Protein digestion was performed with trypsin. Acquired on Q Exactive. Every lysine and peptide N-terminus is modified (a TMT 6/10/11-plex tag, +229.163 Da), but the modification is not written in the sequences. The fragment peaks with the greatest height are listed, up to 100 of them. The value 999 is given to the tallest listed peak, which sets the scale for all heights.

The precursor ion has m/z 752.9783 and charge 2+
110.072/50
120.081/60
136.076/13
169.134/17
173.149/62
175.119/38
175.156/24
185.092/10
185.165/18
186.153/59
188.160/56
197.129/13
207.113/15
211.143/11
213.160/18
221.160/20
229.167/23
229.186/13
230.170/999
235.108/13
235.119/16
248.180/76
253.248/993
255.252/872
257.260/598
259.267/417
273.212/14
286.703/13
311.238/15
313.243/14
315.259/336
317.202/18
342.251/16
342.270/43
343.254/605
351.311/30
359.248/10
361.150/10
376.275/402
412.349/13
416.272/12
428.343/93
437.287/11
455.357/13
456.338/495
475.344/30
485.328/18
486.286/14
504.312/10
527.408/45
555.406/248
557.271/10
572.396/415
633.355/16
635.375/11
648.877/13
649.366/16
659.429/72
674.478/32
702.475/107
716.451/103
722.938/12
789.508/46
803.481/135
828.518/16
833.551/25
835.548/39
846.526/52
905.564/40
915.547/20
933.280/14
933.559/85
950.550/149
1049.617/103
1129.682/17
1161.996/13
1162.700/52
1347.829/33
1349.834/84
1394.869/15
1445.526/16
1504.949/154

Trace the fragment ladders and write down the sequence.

The uncharged mass of the precursor at m/z 752.9783 (2+) is 1503.942 Da.

From the C-terminus, the y series, with water plus one proton (19.018) as its origin:
y1 376.275: +357.257 = K(+229.16)
y2 475.344: +99.069 = V
y3 572.396: +97.052 = P
y4 659.429: +87.033 = S
y5 716.451: +57.022 = G
y6 803.481: +87.030 = S
y7 950.550: +147.069 = F
y8 1049.617: +99.067 = V
y9 1162.700: +113.083 = L/I
Delta mass, final y ion to intact peptide (MH+): 342.25 = L/I with the terminal +229.16

The b series goes from the N-terminus, and its starting value is a proton (1.007):
b1 343.254: +342.247 = L/I with the terminal +229.16
b2 456.338: +113.084 = L/I
b3 555.406: +99.068 = V
b4 702.475: +147.069 = F
b5 789.508: +87.033 = S
b6 846.526: +57.018 = G
b7 933.559: +87.033 = S
b9 1129.682: +196.123 = perhaps P + V (order unknown)
From the final b ion to the full peptide (MH+, water subtracted): 357.26 = K(+229.16)

Peptide matched to the spectrum: IIVFSGSPVK, computed mass 1503.943 Da. These steps cannot tell L from I.

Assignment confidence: near certain, 99%
Matched peaks:
imm. F 120.08
internal PV-CO 169.13
internal SP 185.09
internal IV-CO 185.17
internal PV 197.13
internal FS-CO 207.11
internal IV 213.16
tag ion 230.17
internal FS 235.11
a1 315.26
b1 343.25
y1-NH3 359.25
y1 376.28
a2 428.34
b2 456.34
y2 475.34
a3 527.41
b3 555.41
y3 572.40
y4 659.43
a4 674.48
b4 702.48
y5 716.45
b5 789.51
y6 803.48
b6-H2O 828.52
b6 846.53
a7 905.56
b7-H2O 915.55
b7 933.56
y7 950.55
y8 1049.62
b9 1129.68
y9 1162.70
precursor 1504.95